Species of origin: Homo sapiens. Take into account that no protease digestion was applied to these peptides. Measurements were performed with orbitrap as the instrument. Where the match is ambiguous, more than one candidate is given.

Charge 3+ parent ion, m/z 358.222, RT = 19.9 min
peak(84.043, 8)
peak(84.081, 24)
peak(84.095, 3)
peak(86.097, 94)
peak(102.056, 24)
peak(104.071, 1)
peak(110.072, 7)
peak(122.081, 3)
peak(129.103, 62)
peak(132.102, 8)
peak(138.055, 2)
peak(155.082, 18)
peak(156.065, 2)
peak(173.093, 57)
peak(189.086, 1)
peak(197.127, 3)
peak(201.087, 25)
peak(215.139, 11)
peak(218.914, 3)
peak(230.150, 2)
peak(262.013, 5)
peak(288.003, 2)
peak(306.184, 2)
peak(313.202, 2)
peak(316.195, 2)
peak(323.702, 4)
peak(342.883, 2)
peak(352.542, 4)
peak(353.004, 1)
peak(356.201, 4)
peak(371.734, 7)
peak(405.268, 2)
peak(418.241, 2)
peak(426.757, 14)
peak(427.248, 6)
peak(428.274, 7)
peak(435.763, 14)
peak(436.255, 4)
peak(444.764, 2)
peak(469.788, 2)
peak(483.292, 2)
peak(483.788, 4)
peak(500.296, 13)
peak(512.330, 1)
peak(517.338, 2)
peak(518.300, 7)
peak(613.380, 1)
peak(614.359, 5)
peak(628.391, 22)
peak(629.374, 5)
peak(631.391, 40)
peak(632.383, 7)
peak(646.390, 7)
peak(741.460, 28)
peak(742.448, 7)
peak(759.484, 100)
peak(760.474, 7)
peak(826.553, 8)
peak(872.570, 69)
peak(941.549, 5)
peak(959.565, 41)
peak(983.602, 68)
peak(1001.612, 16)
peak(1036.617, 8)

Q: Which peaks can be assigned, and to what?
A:
84.043,imm(E-H2O)
84.081,imm(K-NH3)
86.097,imm(L/I)
102.056,imm(E)
132.102,y1
173.093,a2
201.087,b2
230.150,internal TK
316.195,y5^2+
352.542,precursor-NH3^3+
371.734,y6-NH3^2+
428.274,y7-NH3^2+
500.296,internal KNRT
512.330,internal IKNR
613.380,y5-H2O
614.359,y5-NH3
631.391,y5
759.484,y6
872.570,y7
941.549,b8
983.602,y8-H2O
1001.612,y8

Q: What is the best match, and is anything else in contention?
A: {"AEIKNRTKI": "secure"}

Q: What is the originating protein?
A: N-alpha-acetyltransferase 60 (NAA60, Q9H7X0), residues 69 to 77.

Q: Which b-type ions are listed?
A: b2 and b8.

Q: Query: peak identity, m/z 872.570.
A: What appears at m/z 872.570 is y7, namely the last 7 residues (IKNRTKI), charge 1+.